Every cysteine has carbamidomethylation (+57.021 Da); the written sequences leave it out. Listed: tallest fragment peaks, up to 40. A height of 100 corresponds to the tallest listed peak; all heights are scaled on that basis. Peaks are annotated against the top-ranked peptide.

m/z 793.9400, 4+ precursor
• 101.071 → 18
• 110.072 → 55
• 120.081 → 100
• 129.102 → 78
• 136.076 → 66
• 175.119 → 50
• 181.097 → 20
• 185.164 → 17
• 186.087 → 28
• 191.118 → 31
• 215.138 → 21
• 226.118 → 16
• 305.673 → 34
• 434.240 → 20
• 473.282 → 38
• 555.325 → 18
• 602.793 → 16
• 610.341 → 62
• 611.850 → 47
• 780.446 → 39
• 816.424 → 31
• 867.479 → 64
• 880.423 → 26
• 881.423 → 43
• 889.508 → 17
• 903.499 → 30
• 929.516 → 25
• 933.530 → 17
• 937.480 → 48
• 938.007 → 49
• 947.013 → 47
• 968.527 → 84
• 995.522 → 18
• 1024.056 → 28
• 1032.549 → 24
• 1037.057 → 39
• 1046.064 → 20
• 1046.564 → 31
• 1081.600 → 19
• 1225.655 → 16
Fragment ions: imm(Q) (101.07) | imm(H) (110.07) | imm(F) (120.08) | imm(Y) (136.08) | y1 (175.12) | b3-H2O²⁺ (191.12) | int. TL (215.14) | y5²⁺ (305.67) | y8²⁺ (434.24) | y4 (473.28) | y5 (610.34) | y7 (780.45) | y8 (867.48) | b14²⁺ (903.50) | b7 (937.48) | b15-H2O²⁺ (938.01) | b15²⁺ (947.01) | y9 (968.53) | b17-H2O²⁺ (1037.06) | b17²⁺ (1046.06) | b17²⁺ 13C (1046.56) | y10 (1081.60)
Suggested sequence: RLEFLYDKLREQTLSPTITSGLHNIAR picked at isotope +1 (90%)
Modifications: none
Calculated mass: 3170.7200 Da
Bonds covered: 10 of 26
Taxon: Homo sapiens
Order not shown by the fragments: R1-D7, K8-L14, P16-T17, G21-L22, N24-A26

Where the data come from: The sample comes from Homo sapiens. The sample: material: primary fibroblasts; treatment: interleukin 1-beta; extract: cytoplasmic fraction; method: Q Exactive, data-dependent, label-free. Proteins were proteolysed with trypsin. Precursors were fragmented using HCD.